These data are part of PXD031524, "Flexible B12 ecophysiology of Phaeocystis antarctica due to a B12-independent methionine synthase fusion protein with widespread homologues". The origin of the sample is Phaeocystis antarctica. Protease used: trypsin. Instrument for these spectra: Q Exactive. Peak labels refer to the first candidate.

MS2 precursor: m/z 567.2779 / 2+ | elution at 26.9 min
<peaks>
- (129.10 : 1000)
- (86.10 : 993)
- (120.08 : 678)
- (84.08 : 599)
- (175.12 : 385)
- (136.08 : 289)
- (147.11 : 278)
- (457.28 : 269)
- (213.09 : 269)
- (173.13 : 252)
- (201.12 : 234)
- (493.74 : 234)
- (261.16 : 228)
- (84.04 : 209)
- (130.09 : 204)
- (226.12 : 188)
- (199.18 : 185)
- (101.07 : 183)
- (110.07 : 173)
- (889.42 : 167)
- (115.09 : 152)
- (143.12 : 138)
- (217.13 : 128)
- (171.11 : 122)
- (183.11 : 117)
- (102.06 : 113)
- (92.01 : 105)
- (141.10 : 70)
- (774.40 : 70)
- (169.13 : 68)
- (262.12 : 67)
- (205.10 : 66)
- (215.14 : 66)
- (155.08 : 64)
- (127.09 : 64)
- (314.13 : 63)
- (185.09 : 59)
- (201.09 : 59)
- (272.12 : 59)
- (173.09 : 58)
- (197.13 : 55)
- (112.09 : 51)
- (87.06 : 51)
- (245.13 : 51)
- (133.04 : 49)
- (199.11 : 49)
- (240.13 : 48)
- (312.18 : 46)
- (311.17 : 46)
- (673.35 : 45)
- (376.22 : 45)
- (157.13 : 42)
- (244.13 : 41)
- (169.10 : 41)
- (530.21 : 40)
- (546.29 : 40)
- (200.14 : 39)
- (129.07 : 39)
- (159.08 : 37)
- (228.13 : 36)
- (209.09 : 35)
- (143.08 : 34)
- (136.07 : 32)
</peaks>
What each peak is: y1 +K = 147.11 | y2 +N = 261.16 | y4 +PV = 457.28 | y6 +SE = 673.35 | y7 +T = 774.40 | y8 +D = 889.42 | y9^2 +P = 493.74 | b2 +FP = 245.13 | y1-18 = 129.10 | y1-17 = 130.09 | y2-17 = 244.13 | a2 = 217.13 | int. PVN = 311.17 | int. PDT = 314.13 | int. PDTSE = 530.21 | imm E-18 = 84.04 | imm K-17 = 84.08 | imm N = 87.06 | imm E = 102.06 | imm F = 120.08
Likeliest peptide: FPDTSEPVNK (prob. 99%)
Modifications: none
Precursor mass error: +1.1 ppm
Share of listed intensity explained: 46%
Backbone bonds with an ion: 7 of 9
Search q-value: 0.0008
Measured neutral mass: 1132.541 Da
Stretches of unproven order: S5-E6, P7-V8